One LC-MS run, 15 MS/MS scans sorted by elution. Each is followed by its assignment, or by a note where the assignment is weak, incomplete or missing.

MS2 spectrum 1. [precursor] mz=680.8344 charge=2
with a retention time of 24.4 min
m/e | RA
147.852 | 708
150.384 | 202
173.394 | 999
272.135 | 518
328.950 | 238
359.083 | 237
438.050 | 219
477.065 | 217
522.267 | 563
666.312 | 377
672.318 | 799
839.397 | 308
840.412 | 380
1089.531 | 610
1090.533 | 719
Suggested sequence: RDPVANADFAER, probability 60%
Measured neutral mass: 1359.654 Da
Fragment assignments:
| m/z | ion |
|---|---|
| 522.267 | y4 |
| 1089.531 | y10 |
| 272.135 | b2 |
| 839.397 | b8 |
| 672.318 | p-NH3^2 |
| 1090.533 | y10 isotope |

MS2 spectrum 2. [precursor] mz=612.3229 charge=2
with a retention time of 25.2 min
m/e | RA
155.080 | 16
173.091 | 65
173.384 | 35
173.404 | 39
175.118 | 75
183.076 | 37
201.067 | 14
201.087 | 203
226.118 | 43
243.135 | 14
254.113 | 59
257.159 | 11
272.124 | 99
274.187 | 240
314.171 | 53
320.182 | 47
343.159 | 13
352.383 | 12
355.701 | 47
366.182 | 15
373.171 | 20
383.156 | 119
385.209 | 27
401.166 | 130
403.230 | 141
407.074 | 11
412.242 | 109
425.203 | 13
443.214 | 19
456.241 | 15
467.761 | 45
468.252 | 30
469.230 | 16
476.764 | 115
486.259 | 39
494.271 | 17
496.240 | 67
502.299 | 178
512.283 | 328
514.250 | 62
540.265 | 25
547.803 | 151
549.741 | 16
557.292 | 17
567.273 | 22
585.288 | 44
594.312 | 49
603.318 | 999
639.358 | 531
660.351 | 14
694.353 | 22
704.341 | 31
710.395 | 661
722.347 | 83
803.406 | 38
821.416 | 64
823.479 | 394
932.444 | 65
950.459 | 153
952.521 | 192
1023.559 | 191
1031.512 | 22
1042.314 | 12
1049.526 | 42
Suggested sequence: EAAELAHVEVR, probability 99%
Chemical formula: C52H86N16O18
Calculated mass: 1222.6306 Da
Mass error: +0.5 ppm
Explained intensity: 94%
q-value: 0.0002
Measured neutral mass: 1222.631 Da
Fragment assignments:
| m/z | ion |
|---|---|
| 175.118 | y1 |
| 274.187 | y2 |
| 403.230 | y3 |
| 502.299 | y4 |
| 639.358 | y5 |
| 320.182 | y5^2 |
| 710.395 | y6 |
| 355.701 | y6^2 |
| 823.479 | y7 |
| 412.242 | y7^2 |
| 952.521 | y8 |
| 476.764 | y8^2 |
| 1023.559 | y9 |
| 512.283 | y9^2 |
| 547.803 | y10^2 |
| 201.087 | b2 |
| 272.124 | b3 |
| 401.166 | b4 |
| 514.250 | b5 |
| 585.288 | b6 |
| 722.347 | b7 |
| 821.416 | b8 |
| 950.459 | b9 |
| 1049.526 | b10 |
| 257.159 | y2-NH3 |
| 467.761 | y8-H2O^2 |
| 468.252 | y8-NH3^2 |
| 183.076 | b2-H2O |
| 254.113 | b3-H2O |
| 383.156 | b4-H2O |
| 496.240 | b5-H2O |
| 567.273 | b6-H2O |
| 704.341 | b7-H2O |
| 803.406 | b8-H2O |
| 932.444 | b9-H2O |
| 1031.512 | b10-H2O |
| 173.091 | a2 |
| 373.171 | a4 |
| 486.259 | a5 |
| 557.292 | a6 |
| 694.353 | a7 |
| 603.318 | p-H2O^2 |
| 243.135 | int. EL |
| 314.171 | int. AEL |
| 385.209 | int. AAEL |

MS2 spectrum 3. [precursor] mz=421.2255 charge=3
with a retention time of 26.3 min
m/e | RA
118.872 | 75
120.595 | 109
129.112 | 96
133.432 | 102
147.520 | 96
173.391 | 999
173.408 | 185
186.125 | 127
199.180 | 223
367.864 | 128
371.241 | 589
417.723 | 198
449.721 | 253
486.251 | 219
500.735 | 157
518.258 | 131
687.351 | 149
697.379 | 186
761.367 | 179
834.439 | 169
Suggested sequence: LLHHGWM[+15.9949]PVR, probability 90%
Chemical formula: C58H88N18O12S
Calculated mass: 1260.6550 Da
Mass error: -0.2 ppm
Explained intensity: 54%
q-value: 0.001
Measured neutral mass: 1260.655 Da
Fragment assignments:
| m/z | ion |
|---|---|
| 371.241 | y3 |
| 186.125 | y3^2 |
| 761.367 | y6 |
| 449.721 | y7^2 |
| 518.258 | y8^2 |
| 697.379 | y6-CH4SO |
| 834.439 | y7-CH4SO |
| 417.723 | y7-CH4SO^2 |
| 486.251 | y8-CH4SO^2 |
| 199.180 | a2 |
| 129.112 | Imm-R |

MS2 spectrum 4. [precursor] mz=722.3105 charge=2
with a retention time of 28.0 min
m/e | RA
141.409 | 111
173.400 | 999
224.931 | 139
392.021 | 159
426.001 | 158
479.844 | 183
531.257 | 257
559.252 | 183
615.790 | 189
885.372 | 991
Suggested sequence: ISDGWPNDGPDDR, probability 60%
Measured neutral mass: 1442.606 Da
Fragment assignments:
| m/z | ion |
|---|---|
| 559.252 | b5 |
| 885.372 | b8 |
| 531.257 | a5 |

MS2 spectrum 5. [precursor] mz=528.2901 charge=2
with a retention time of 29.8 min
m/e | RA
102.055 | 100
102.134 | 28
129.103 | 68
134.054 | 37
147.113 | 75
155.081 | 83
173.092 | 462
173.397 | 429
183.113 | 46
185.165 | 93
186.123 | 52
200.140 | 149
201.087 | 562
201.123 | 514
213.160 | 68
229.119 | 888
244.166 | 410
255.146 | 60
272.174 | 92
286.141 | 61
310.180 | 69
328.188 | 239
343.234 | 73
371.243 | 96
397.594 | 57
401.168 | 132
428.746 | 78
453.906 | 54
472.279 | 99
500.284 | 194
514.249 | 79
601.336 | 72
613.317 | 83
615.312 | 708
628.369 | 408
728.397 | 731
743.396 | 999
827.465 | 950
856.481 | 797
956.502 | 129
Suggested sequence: VEVIDEVPR, probability 99%
Chemical formula: C46H78N12O16
Calculated mass: 1054.5659 Da
Mass error: -0.2 ppm
Explained intensity: 48%
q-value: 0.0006
Measured neutral mass: 1054.566 Da
Fragment assignments:
| m/z | ion |
|---|---|
| 272.174 | y2 |
| 371.243 | y3 |
| 500.284 | y4 |
| 615.312 | y5 |
| 728.397 | y6 |
| 827.465 | y7 |
| 956.502 | y8 |
| 229.119 | b2 |
| 328.188 | b3 |
| 255.146 | y2-NH3 |
| 310.180 | b3-H2O |
| 201.123 | a2 |
| 185.165 | int. VI-CO |
| 213.160 | int. VI |
| 102.055 | Imm-E |

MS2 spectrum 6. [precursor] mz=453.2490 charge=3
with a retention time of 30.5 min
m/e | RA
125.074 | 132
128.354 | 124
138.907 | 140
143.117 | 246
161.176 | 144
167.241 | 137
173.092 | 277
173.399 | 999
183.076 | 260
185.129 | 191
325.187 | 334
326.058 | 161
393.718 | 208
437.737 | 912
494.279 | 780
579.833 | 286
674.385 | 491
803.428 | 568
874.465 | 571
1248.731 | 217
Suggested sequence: EAGLIAEEIEKR, probability 90%
Chemical formula: C58H100N16O21
Calculated mass: 1356.7249 Da
Mass error: +0.2 ppm
Explained intensity: 56%
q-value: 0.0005
Measured neutral mass: 1356.725 Da
Fragment assignments:
| m/z | ion |
|---|---|
| 674.385 | y5 |
| 803.428 | y6 |
| 874.465 | y7 |
| 437.737 | y7^2 |
| 494.279 | y8^2 |
| 183.076 | b2-H2O |
| 173.092 | a2 |
| 185.129 | int. IA |

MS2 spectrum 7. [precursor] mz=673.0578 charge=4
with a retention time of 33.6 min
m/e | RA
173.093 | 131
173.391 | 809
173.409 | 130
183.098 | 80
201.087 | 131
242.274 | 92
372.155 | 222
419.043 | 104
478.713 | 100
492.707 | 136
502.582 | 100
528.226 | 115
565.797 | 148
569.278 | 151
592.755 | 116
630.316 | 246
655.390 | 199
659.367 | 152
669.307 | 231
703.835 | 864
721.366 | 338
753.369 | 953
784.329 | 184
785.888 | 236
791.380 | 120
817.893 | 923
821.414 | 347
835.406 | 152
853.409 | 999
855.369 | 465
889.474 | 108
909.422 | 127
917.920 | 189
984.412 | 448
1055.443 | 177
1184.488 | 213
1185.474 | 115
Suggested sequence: GM[+15.9949]DHVIDAEAEVM[+15.9949]EAREDELLER, probability 90%
Chemical formula: C109H177N31O44S2
Calculated mass: 2688.2007 Da
Mass error: +0.5 ppm
Explained intensity: 78%
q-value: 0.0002
Measured neutral mass: 2688.202 Da
Fragment assignments:
| m/z | ion |
|---|---|
| 659.367 | y5 |
| 565.797 | y9^2 |
| 630.316 | y10^2 |
| 703.835 | y11^2 |
| 753.369 | y12^2 |
| 502.582 | y12^3 |
| 817.893 | y13^2 |
| 853.409 | y14^2 |
| 569.278 | y14^3 |
| 917.920 | y15^2 |
| 669.307 | b6 |
| 784.329 | b7 |
| 855.369 | b8 |
| 984.412 | b9 |
| 492.707 | b9^2 |
| 1055.443 | b10 |
| 528.226 | b10^2 |
| 1184.488 | b11 |
| 592.755 | b11^2 |
| 721.366 | y12-CH4SO^2 |
| 785.888 | y13-CH4SO^2 |
| 821.414 | y14-CH4SO^2 |
| 909.422 | y15-NH3^2 |
| 173.093 | int. AE-CO |
| 201.087 | int. AE |

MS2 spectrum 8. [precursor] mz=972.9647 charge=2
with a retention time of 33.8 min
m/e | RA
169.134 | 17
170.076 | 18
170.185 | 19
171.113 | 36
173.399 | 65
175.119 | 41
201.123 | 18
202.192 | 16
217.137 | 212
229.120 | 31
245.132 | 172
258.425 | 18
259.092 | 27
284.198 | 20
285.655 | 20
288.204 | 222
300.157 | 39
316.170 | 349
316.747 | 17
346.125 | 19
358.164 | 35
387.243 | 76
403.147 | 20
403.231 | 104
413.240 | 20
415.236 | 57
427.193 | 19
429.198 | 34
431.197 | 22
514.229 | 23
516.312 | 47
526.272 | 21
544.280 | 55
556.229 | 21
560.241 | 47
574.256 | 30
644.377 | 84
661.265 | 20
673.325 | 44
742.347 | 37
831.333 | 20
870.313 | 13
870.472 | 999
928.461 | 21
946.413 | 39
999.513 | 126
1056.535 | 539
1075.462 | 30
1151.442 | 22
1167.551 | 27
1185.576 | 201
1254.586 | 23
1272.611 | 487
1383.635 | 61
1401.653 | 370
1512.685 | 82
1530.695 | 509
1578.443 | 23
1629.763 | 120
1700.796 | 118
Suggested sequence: MIAVEESEGEPEQIDLR, probability 99%
Chemical formula: C81H133N21O32S
Calculated mass: 1943.9146 Da
Mass error: +0.1 ppm
Explained intensity: 91%
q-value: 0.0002
Measured neutral mass: 1943.915 Da
Fragment assignments:
| m/z | ion |
|---|---|
| 175.119 | y1 |
| 288.204 | y2 |
| 403.231 | y3 |
| 516.312 | y4 |
| 644.377 | y5 |
| 870.472 | y7 |
| 999.513 | y8 |
| 1056.535 | y9 |
| 1185.576 | y10 |
| 1272.611 | y11 |
| 1401.653 | y12 |
| 1530.695 | y13 |
| 1629.763 | y14 |
| 1700.796 | y15 |
| 245.132 | b2 |
| 316.170 | b3 |
| 415.236 | b4 |
| 544.280 | b5 |
| 673.325 | b6 |
| 946.413 | b9 |
| 1075.462 | b10 |
| 1383.635 | y12-H2O |
| 1512.685 | y13-H2O |
| 526.272 | b5-H2O |
| 742.347 | b7-H2O |
| 217.137 | a2 |
| 387.243 | a4 |
| 171.113 | int. AV |
| 201.123 | int. VE-CO |
| 229.120 | int. VE |
| 259.092 | int. EE |
| 284.198 | int. IAV |
| 300.157 | int. AVE |
| 346.125 | int. EES |
| 358.164 | int. VEE |
| 403.147 | int. ESEG |
| 413.240 | int. IAVE |
| 429.198 | int. AVEE |

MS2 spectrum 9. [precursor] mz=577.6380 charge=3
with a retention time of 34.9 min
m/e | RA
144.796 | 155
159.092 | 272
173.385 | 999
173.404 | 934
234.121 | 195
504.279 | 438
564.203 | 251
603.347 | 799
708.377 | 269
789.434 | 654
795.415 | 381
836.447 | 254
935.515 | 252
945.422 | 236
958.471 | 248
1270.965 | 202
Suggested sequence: KHSGTLGNFWVDTIR, probability 90%
Chemical formula: C78H119N23O22
Calculated mass: 1729.8900 Da
Mass error: +1.3 ppm
Explained intensity: 39%
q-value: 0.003
Measured neutral mass: 1729.892 Da
Fragment assignments:
| m/z | ion |
|---|---|
| 504.279 | y4 |
| 603.347 | y5 |
| 789.434 | y6 |
| 795.415 | b8 |
| 159.092 | Imm-W |

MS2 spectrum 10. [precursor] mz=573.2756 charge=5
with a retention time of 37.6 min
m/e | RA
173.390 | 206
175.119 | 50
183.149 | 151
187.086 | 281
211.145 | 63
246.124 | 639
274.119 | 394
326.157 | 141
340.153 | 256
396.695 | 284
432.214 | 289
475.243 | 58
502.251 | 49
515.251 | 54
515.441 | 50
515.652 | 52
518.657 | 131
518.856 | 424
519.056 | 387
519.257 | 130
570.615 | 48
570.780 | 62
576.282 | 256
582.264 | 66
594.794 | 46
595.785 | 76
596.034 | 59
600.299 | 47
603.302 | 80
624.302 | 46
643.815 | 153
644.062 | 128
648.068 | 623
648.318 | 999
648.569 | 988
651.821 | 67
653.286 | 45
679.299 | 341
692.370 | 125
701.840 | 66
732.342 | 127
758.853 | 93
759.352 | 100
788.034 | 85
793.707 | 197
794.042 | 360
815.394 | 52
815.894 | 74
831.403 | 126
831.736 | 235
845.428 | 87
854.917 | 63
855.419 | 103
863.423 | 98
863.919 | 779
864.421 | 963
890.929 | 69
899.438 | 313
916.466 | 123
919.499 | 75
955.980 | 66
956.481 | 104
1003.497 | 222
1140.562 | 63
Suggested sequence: SWPLC[+57.0215]NGHIAPLDNFHSAIEQYHR, probability 99%
Chemical formula: C128H184N38O36S
Calculated mass: 2861.3456 Da
Mass error: -1.4 ppm
Explained intensity: 49%
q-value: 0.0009
Measured neutral mass: 2861.342 Da
Fragment assignments:
| m/z | ion |
|---|---|
| 175.119 | y1 |
| 475.243 | y3 |
| 603.302 | y4 |
| 732.342 | y5 |
| 845.428 | y6 |
| 916.466 | y7 |
| 1003.497 | y8 |
| 502.251 | y8^2 |
| 1140.562 | y9 |
| 570.780 | y9^2 |
| 758.853 | y12^2 |
| 815.394 | y13^2 |
| 863.919 | y14^2 |
| 576.282 | y14^3 |
| 899.438 | y15^2 |
| 955.980 | y16^2 |
| 793.707 | y20^3 |
| 831.403 | y21^3 |
| 518.657 | y22^5 |
| 274.119 | b2 |
| 854.917 | y14-H2O^2 |
| 890.929 | y15-NH3^2 |
| 246.124 | a2 |
| 679.299 | int. PLC[+57.0215]NGH |
| 759.352 | y12^2 isotope |
| 794.042 | y20^3 isotope |
| 815.894 | y13^2 isotope |
| 831.736 | y21^3 isotope |
| 855.419 | y14-H2O^2 isotope |
| 864.421 | y14^2 isotope |
| 956.481 | y16^2 isotope |

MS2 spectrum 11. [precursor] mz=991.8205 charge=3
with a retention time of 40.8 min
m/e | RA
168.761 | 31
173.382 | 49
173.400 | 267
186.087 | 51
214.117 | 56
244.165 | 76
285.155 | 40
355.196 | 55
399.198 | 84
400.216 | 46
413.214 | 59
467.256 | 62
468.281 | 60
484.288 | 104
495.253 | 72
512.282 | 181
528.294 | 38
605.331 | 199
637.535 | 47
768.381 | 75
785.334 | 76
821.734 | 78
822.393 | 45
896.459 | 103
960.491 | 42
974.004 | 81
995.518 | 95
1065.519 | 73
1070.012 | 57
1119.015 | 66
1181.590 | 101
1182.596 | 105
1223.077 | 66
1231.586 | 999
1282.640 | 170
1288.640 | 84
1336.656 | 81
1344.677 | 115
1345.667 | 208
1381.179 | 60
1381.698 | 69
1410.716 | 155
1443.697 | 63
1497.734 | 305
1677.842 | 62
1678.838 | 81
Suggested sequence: VNANIPQVC[+57.0215]YHPMLGTIGTC[+57.0215]DLC[+57.0215]LVK, probability 90%
Chemical formula: C128H209N35O38S4
Calculated mass: 2972.4381 Da
Mass error: +0.5 ppm
Explained intensity: 38%
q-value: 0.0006
Measured neutral mass: 2972.440 Da
Fragment assignments:
| m/z | ion |
|---|---|
| 1336.656 | y12 |
| 1677.842 | y15 |
| 1231.586 | y21^2 |
| 214.117 | b2 |
| 285.155 | b3 |
| 399.198 | b4 |
| 512.282 | b5 |
| 1223.077 | y21-NH3^2 |
| 495.253 | b5-NH3 |
| 484.288 | a5 |
| 413.214 | int. NANI |
| 785.334 | int. PQVC[+57.0215]YH |
| 1678.838 | y15 isotope |
Likely also present: GLTTLSGATWVQYPYTPK/2 at m/z 992.01, with y2 244.165, y5 605.331, y8 995.518, y9 1181.590, y10 1282.640, y13 1497.734

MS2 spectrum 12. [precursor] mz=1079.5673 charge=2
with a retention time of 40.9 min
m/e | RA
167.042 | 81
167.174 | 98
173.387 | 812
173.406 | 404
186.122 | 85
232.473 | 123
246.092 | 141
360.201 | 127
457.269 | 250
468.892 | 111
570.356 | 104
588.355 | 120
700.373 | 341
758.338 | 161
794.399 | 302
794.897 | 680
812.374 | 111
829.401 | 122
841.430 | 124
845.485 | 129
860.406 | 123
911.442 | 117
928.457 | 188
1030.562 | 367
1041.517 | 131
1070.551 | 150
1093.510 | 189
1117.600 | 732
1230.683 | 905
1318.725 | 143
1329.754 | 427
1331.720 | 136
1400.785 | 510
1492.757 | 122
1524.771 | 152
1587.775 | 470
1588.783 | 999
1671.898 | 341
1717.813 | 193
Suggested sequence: MNIQGDVAVISGGASGLGLATAR, probability 90%
Chemical formula: C90H156N28O31S
Calculated mass: 2157.1212 Da
Mass error: -0.5 ppm
Explained intensity: 42%
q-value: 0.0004
Measured neutral mass: 2157.120 Da
Fragment assignments:
| m/z | ion |
|---|---|
| 588.355 | y6 |
| 845.485 | y9 |
| 1030.562 | y12 |
| 1117.600 | y13 |
| 1230.683 | y14 |
| 1329.754 | y15 |
| 1400.785 | y16 |
| 1671.898 | y19 |
| 246.092 | b2 |
| 758.338 | b7 |
| 829.401 | b8 |
| 928.457 | b9 |
| 812.374 | b8-NH3 |
| 911.442 | b9-NH3 |
| 1070.551 | p-H2O^2 |

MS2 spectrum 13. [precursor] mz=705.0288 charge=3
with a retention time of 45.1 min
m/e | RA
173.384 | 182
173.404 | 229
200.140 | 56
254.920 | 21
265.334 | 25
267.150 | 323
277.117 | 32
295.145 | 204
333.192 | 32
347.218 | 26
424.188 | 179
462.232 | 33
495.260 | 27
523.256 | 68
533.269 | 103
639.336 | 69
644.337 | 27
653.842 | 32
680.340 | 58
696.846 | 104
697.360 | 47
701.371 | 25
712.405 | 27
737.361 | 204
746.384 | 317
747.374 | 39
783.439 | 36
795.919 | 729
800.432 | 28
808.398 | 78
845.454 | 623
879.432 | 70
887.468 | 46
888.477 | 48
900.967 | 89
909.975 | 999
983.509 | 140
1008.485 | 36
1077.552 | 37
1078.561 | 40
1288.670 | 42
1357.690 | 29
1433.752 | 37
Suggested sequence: FFEVVVDRLEAAGFAETGR, probability 99%
Chemical formula: C96H145N25O29
Calculated mass: 2112.0640 Da
Mass error: +0.3 ppm
Explained intensity: 83%
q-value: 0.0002
Measured neutral mass: 2112.065 Da
Fragment assignments:
| m/z | ion |
|---|---|
| 333.192 | y3 |
| 462.232 | y4 |
| 533.269 | y5 |
| 680.340 | y6 |
| 737.361 | y7 |
| 808.398 | y8 |
| 879.432 | y9 |
| 1008.485 | y10 |
| 639.336 | y12^2 |
| 696.846 | y13^2 |
| 746.384 | y14^2 |
| 795.919 | y15^2 |
| 845.454 | y16^2 |
| 909.975 | y17^2 |
| 983.509 | y18^2 |
| 295.145 | b2 |
| 424.188 | b3 |
| 523.256 | b4 |
| 1433.752 | b13 |
| 900.967 | y17-H2O^2 |
| 1288.670 | b11-NH3 |
| 644.337 | b11-H2O^2 |
| 267.150 | a2 |
| 495.260 | a4 |
| 277.117 | int. FE |

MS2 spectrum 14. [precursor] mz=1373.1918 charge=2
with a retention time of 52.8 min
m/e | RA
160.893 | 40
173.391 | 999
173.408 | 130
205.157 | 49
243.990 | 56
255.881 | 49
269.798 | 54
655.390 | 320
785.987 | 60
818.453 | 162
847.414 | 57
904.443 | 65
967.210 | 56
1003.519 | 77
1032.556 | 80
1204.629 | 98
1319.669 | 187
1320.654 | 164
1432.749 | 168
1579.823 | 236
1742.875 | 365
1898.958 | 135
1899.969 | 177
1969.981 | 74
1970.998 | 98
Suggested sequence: ILDTAFDAGVYFIDTADVYPLGGGVR, probability 90%
Chemical formula: C127H189N29O39
Calculated mass: 2744.3697 Da
Mass error: -0.3 ppm
Explained intensity: 58%
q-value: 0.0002
Measured neutral mass: 2744.369 Da
Fragment assignments:
| m/z | ion |
|---|---|
| 655.390 | y7 |
| 818.453 | y8 |
| 1032.556 | y10 |
| 1204.629 | y12 |
| 1319.669 | y13 |
| 1432.749 | y14 |
| 1579.823 | y15 |
| 1742.875 | y16 |
| 1898.958 | y18 |
| 1969.981 | y19 |
| 847.414 | b8 |
| 904.443 | b9 |
| 1003.519 | b10 |
| 1899.969 | y18 isotope |
| 1970.998 | y19 isotope |

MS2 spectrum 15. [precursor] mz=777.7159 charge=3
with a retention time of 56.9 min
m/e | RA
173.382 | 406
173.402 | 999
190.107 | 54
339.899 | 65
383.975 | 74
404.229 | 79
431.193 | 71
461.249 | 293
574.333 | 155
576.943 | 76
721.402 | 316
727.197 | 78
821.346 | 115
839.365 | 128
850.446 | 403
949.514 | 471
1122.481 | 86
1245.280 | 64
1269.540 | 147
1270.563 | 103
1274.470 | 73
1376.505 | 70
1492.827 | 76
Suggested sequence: ETFEANFPADFIVEFIGQTR, probability 90%
Chemical formula: C108H155N25O33
Calculated mass: 2330.1219 Da
Mass error: +1.7 ppm
Explained intensity: 51%
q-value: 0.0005
Measured neutral mass: 2330.126 Da
Fragment assignments:
| m/z | ion |
|---|---|
| 404.229 | y3 |
| 461.249 | y4 |
| 574.333 | y5 |
| 721.402 | y6 |
| 850.446 | y7 |
| 949.514 | y8 |
| 839.365 | b7 |
| 1122.481 | b10 |
| 1269.540 | b11 |
| 821.346 | b7-H2O |
| 431.193 | int. FPAD |

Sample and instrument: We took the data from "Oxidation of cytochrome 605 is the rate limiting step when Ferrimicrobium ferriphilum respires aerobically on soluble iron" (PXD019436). This one is from Ferrimicrobium acidiphilum DSM 19497. Sample details: run type: fraction series; strain: DSM 19497; material: cells; fraction: basic reverse phase fraction 03. The enzyme used for digestion was trypsin. Fragmentation was carried out by HCD, with Orbitrap Fusion as the instrument.